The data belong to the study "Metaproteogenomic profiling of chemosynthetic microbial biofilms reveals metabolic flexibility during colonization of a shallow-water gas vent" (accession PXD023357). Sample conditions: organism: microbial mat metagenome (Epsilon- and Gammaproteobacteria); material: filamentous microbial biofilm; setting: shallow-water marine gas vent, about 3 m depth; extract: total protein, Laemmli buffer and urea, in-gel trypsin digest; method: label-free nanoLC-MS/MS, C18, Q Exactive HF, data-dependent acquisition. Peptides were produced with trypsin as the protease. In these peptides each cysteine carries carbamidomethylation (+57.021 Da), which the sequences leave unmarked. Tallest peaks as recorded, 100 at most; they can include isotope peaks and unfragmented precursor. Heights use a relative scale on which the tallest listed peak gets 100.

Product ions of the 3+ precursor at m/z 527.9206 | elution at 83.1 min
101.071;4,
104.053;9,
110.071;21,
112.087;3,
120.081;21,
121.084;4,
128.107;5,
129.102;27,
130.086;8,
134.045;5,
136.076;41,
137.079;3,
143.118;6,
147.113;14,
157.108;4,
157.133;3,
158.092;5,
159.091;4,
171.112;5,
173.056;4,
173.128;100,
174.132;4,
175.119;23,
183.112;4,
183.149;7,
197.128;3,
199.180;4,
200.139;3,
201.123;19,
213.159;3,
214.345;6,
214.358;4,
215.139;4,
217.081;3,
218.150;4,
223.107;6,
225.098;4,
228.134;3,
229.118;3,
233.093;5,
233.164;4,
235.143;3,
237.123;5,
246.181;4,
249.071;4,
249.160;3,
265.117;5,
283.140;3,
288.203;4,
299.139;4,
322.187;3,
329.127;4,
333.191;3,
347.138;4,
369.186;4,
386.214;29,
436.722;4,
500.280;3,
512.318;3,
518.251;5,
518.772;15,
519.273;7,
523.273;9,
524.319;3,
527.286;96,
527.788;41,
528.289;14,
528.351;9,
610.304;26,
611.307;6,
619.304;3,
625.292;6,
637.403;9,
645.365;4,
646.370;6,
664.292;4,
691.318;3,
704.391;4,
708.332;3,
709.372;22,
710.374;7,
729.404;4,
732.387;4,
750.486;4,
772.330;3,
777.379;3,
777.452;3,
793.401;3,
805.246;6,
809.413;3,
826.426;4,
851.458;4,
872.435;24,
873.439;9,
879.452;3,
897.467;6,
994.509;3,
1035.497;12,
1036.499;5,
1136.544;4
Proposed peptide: SIGGMTYYVSHPGGR (99%)
Theoretical neutral mass: 1580.7406 Da; Precursor error: -0.4 ppm; Share of listed intensity explained: 49%; Cleavages seen: 9 of 14; Neutral mass: 1580.740 Da; Stretches of unproven order: S1-I2, G3-M5, P12-G14
Peaks accounted for: 175.12 [y1], 386.21 [y4], 523.27 [y5], 610.30 [y6], 709.37 [y7], 872.44 [y8], 436.72 [y8++], 1035.50 [y9], 518.25 [y9++], 1136.54 [y10], 691.32 [y13++], 201.12 [b2], 157.11 [y1-H2O], 158.09 [y1-NH3], 369.19 [y4-NH3], 625.29 [y11-H2O++], 183.11 [b2-H2O], 173.13 [a2], 143.12 [internal-IG-CO], 171.11 [internal-IG], 225.10 [internal-SH], 228.13 [internal-IGG], 233.09 [internal-MT], 237.12 [internal-TY-CO], 265.12 [internal-TY], 347.14 [internal-GGMT], 104.05 [imm. M], 110.07 [imm. H], 112.09 [imm. R-NH3], 136.08 [imm. Y], 137.08 [imm. Y iso1], 174.13 [a2 iso1], 611.31 [y6 iso1], 710.37 [y7 iso1], 873.44 [y8 iso1], 1036.50 [y9 iso1]